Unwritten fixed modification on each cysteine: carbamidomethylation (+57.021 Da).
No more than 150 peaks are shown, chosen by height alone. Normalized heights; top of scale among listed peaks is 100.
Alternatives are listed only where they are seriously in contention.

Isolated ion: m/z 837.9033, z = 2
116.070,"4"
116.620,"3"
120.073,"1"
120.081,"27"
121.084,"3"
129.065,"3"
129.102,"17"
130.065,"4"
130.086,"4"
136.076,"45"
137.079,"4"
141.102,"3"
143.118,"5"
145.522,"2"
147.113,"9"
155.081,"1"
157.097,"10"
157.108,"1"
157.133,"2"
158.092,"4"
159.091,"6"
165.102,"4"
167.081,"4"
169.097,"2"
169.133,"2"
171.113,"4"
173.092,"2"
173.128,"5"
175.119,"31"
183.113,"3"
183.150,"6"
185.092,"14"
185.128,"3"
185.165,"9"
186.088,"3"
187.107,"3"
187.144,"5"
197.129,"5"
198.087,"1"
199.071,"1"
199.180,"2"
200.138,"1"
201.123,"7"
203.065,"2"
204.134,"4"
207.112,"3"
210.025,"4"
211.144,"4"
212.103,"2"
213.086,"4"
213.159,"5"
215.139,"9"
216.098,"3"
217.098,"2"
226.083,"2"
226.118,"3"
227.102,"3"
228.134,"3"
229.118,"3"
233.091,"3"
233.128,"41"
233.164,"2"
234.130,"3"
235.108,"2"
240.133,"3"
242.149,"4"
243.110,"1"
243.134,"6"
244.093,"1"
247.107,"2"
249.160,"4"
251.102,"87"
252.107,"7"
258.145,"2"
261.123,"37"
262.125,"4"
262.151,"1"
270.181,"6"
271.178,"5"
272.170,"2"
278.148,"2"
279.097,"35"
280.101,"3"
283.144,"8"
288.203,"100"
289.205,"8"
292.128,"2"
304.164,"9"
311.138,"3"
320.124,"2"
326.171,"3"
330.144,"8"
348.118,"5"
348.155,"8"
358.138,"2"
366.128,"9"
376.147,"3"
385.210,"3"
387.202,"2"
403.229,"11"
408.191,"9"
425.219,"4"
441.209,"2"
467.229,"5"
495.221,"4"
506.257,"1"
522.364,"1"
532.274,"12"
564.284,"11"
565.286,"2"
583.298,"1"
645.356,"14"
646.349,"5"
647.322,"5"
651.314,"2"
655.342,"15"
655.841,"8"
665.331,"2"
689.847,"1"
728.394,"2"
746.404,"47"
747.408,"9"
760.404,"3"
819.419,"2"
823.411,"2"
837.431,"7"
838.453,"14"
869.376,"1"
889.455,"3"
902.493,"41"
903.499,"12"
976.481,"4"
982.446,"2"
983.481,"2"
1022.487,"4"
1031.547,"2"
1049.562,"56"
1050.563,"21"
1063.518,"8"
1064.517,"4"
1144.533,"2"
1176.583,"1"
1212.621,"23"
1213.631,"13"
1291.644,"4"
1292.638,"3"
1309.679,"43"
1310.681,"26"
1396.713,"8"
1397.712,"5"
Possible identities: {"DYSPYFK[Formyl]TIEDLR": "90%"}
Calculated monoisotopic mass: 1673.7937 Da; Mass error: -1.0 ppm; Share of listed intensity explained: 77%; Bond coverage: 11 of 12; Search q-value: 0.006; Stretches of unproven order: D1-Y2
Peak identities: 120.08 imm(F), 121.08 imm(F) isotope, 136.08 imm(Y), 137.08 imm(Y) isotope, 157.10 SP-CO internal, 157.11 y1-H2O, 158.09 y1-NH3, 167.08 SP-H2O internal, 175.12 y1, 185.09 SP internal, 187.14 TI-CO internal, 197.13 TI-H2O internal, 201.12 DL-CO internal, 215.14 TI internal, 229.12 DL internal, 233.13 PY-CO internal, 234.13 PY-CO internal isotope, 240.13 K[Formyl]T-H2O internal, 243.13 IE internal, 251.10 a2, 252.11 a2 isotope, 258.15 K[Formyl]T internal, 261.12 PY internal, 262.13 PY internal isotope, 271.18 y2-NH3, 279.10 b2, 280.10 b2 isotope, 283.14 YF-CO internal, 288.20 y2, 289.21 y2 isotope, 304.16 FK[Formyl] internal, 311.14 YF internal, 330.14 YSP-H2O internal, 348.12 b3-H2O, 348.16 YSP internal, 366.13 b3, 403.23 y3, 408.19 PYF internal, 467.23 YFK[Formyl] internal, 495.22 SPYF internal, 532.27 y4, 564.28 PYFK[Formyl] internal, 565.29 PYFK[Formyl] internal isotope, 645.36 y5, 655.34 y10++, 655.84 y10++ isotope, 665.33 PYFK[Formyl]T internal, 689.85 y11-H2O++, 728.39 y6-H2O, 746.40 y6, 747.41 y6 isotope, 902.49 y7, 903.50 y7 isotope, 1031.55 y8-H2O, 1049.56 y8, 1050.56 y8 isotope, 1212.62 y9, 1213.63 y9 isotope, 1309.68 y10, 1310.68 y10 isotope, 1396.71 y11, 1397.71 y11 isotope

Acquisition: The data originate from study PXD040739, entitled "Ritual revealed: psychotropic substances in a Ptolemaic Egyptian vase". Sample conditions: material: archaeological vase residue (pulverized pottery); extract: SDS digest with trypsin (S-Trap). The digesting enzyme was trypsin. The measurements used Q Exactive Plus as the mass spectrometer and HCD for fragmentation.